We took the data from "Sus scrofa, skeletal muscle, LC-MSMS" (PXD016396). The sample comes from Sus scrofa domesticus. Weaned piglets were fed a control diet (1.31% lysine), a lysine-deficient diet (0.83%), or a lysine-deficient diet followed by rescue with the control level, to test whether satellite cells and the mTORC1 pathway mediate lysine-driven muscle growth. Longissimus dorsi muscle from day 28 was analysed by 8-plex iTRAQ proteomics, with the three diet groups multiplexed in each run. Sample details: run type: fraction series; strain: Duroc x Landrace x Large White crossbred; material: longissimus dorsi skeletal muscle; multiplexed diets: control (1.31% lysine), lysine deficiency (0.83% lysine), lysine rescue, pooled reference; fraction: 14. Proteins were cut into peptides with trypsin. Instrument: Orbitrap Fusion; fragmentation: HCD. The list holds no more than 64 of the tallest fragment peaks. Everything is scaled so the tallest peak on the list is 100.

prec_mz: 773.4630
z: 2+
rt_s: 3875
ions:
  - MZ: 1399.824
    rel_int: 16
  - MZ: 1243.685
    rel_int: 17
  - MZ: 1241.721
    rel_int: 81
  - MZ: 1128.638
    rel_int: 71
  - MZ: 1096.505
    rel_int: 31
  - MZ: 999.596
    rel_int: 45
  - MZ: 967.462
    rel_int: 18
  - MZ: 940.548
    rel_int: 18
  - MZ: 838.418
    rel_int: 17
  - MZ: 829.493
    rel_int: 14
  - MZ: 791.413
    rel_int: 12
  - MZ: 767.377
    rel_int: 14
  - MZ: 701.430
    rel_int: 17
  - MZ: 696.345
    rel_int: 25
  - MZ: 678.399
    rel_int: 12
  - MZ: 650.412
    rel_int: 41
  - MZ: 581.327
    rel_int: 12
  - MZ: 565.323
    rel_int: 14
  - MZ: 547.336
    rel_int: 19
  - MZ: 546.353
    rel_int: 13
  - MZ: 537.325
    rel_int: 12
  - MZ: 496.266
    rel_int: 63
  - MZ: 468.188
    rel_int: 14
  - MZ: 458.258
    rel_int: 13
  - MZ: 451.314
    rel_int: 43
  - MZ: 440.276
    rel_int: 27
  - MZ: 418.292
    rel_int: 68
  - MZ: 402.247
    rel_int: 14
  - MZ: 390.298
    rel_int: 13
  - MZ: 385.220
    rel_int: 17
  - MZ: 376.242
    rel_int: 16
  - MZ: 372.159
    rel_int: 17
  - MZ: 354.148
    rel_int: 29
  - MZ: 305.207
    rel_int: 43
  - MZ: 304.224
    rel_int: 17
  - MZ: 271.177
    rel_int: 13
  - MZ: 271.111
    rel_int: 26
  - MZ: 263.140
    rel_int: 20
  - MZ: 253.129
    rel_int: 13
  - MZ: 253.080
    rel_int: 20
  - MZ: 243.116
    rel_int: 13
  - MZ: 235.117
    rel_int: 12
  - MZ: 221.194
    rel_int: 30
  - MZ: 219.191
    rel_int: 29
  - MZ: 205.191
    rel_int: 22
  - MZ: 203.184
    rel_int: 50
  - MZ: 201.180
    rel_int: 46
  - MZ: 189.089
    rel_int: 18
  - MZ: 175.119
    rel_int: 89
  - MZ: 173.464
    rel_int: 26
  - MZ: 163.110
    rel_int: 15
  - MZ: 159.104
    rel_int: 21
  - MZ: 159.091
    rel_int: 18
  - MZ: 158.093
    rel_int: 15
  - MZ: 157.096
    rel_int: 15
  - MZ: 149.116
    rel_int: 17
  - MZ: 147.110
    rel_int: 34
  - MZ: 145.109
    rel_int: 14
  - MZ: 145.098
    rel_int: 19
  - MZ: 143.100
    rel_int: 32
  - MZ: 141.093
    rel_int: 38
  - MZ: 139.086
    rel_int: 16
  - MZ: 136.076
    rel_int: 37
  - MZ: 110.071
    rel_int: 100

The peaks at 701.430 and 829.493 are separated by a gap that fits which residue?
The step is 128.063; glutamine (Q) has residue mass 128.059 and matches it.

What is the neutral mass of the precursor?
Result 1544.911 Da; calc: (m/z − 1.00728) × 2.

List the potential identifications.
(+304.21)-IEGLQSLVNLR
Chance of being right: 99%

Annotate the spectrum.
y(1)-NH3 = 158.093, y(1) = 175.119, y(2)-NH3 = 271.177, y(3)-NH3 = 385.220, a(1) = 390.298, y(3) = 402.247, b(1) = 418.292, b(2) = 547.336, y(6) = 701.430, y(7) = 829.493, y(9) = 999.596, y(10) = 1128.638, b(9)-NH3 = 1241.721